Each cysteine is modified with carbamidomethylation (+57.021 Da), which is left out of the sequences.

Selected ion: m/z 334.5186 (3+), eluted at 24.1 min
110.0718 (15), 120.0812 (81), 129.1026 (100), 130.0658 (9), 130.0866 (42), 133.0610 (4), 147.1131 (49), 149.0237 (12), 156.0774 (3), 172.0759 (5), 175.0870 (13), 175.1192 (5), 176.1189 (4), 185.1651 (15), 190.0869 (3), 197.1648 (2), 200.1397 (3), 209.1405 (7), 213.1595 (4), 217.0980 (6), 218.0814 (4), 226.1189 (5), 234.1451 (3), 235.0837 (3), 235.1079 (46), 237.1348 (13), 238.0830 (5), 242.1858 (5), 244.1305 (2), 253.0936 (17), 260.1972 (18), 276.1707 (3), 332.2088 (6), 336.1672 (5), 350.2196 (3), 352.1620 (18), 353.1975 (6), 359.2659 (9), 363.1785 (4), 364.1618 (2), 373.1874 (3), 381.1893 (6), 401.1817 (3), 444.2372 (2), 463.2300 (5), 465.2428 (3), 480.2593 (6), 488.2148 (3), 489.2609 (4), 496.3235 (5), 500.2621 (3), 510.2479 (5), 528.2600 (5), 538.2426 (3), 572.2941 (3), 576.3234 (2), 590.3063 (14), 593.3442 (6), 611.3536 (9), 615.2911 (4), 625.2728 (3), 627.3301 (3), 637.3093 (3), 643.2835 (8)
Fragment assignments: 129.1026 [y1-H2O]; 120.0812 [immonium F]; 147.1131 [y1]; 235.1079 [a2]; 130.0866 [y1-NH3]; 260.1972 [y2]; 352.1620 [N(deam)HV internal]; 253.0936 [N(deam)H internal]; 185.1651 [VI-CO internal]; 110.0718 [immonium H]; 237.1348 [HV internal]; 611.3536 [y5]; 359.2659 [y3]; 643.2835 [b5]; 209.1405 [HV-CO internal]; 381.1893 [KN(deam)H internal]; 480.2593 [KN(deam)HV internal]; 528.2600 [FKN(deam)H internal]; 242.1858 [y2-H2O]; 496.3235 [y4]; 213.1595 [VI internal]; 615.2911 [a5]; 465.2428 [N(deam)HVI internal]; 625.2728 [b5-H2O]; 350.2196 [HVI internal]; 488.2148 [b4-H2O]; 276.1707 [FK internal]; 373.1874 [b3-H2O]; 244.1305 [KN(deam) internal]
Peptide candidates: {"DFKN(deam)HVIK": "99%"}
Chemical formula: C46H72N12O13; Share of listed intensity explained: 75%

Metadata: Sampled organism(s): Homo sapiens. Protease: trypsin. The fragmentation method was HCD.